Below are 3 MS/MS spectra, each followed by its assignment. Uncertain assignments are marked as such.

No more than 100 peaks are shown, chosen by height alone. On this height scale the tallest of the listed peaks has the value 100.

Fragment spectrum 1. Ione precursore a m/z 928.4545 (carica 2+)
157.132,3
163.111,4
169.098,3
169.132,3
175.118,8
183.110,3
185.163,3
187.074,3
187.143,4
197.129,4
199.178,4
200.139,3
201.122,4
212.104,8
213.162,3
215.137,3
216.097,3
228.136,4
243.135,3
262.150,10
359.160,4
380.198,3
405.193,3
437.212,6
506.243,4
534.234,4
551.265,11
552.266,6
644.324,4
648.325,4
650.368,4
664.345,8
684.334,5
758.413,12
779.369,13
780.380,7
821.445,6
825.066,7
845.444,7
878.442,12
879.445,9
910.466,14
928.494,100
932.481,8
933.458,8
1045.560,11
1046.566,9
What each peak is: none made
Sequence: unidentified

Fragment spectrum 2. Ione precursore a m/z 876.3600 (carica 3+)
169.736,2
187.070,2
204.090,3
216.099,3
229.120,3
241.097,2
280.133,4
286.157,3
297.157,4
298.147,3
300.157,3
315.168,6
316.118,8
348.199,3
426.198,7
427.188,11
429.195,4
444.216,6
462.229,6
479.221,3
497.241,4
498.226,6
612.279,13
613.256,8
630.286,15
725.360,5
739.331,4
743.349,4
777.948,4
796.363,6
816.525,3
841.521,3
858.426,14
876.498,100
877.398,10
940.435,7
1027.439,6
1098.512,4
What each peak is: none made
Sequence: unknown

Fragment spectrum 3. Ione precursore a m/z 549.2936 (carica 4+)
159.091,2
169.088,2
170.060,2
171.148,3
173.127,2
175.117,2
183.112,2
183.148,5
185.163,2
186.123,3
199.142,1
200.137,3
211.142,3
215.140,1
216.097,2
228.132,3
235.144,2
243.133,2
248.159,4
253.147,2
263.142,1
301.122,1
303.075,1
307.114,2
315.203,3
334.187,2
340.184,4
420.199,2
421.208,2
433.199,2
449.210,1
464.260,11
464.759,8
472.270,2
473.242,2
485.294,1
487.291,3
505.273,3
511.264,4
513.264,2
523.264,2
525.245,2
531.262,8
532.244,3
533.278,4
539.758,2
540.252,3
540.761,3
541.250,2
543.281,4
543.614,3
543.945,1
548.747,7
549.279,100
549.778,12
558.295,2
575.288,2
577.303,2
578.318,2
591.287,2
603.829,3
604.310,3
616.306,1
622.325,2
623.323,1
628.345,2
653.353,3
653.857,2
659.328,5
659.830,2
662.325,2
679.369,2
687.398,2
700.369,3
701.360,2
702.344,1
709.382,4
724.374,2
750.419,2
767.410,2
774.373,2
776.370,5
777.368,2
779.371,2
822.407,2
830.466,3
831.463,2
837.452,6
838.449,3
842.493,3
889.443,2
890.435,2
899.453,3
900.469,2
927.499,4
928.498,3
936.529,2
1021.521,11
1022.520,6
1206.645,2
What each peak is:
y2+ 248.159
b5+ 420.199
y9++ 511.264
b6+ 533.278
b13-H2O++ 578.318
y11++ 603.829
y12++ 653.353
y12++ 13C 653.857
b7+ 662.325
y6+ 724.374
b9+ 776.370
b9+ 13C 777.368
b10+ 889.443
y9+ 1021.521
y9+ 13C 1022.520
y11+ 1206.645
Sequence: AHGPGLEGGLVGKPAEFTIDTK
Match confidence: fairly high, 90%

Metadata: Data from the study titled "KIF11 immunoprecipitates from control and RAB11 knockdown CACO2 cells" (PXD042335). The sample comes from Homo sapiens. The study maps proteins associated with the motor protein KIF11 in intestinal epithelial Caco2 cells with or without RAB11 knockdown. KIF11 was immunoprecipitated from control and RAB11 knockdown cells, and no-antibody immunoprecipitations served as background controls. Sample details: strain: Caco2; material: cell lysate immunoprecipitate. Cleavage enzyme: trypsin. The fragmentation method was HCD, and the measurements were made on Q Exactive HF.